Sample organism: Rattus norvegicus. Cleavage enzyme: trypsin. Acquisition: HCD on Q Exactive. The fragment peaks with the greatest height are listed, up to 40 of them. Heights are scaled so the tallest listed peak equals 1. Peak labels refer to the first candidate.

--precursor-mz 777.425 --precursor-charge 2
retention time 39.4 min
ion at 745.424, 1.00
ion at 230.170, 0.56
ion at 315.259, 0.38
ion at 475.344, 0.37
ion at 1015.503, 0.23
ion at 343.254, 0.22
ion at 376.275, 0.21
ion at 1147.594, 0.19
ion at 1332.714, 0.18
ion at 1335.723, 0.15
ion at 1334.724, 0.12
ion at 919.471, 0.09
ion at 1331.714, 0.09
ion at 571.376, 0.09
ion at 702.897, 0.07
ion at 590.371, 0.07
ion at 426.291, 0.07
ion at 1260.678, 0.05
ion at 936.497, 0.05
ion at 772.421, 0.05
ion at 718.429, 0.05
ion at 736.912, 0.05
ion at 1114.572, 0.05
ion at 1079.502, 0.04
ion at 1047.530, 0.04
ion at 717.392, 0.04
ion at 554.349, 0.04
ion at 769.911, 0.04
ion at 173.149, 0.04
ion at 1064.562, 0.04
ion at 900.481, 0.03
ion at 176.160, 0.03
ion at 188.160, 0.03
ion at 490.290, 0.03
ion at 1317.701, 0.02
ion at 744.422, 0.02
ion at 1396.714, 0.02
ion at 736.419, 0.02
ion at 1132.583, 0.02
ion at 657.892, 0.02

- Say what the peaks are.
  376.275 y_1 | 475.344 y_2 | 590.371 y_3 | 718.429 y_4 | 936.497 y_5 | 1064.562 y_6 | 343.254 b_1 | 490.290 b_2 | 1079.502 b_6 | 919.471 y_5-NH3 | 1047.530 y_6-NH3 | 1147.594 y_7-CH4SO | 426.291 b_2-CH4SO | 554.349 b_3-CH4SO | 772.421 b_4-CH4SO | 900.481 b_5-CH4SO | 1015.503 b_6-CH4SO | 1114.572 b_7-CH4SO | 315.259 a_1 | 745.424 prec-CH4SO++ | 230.170 cleaved tag

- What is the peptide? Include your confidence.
  (tmt)-IM(ox)QW(diox)QDVK(tmt) [0.90]

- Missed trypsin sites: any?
  It has none.

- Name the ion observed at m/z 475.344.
  What appears at m/z 475.344 is y_2, namely the last 2 residues (VK), charge 1+.

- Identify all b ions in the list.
  b1, b2 and b6.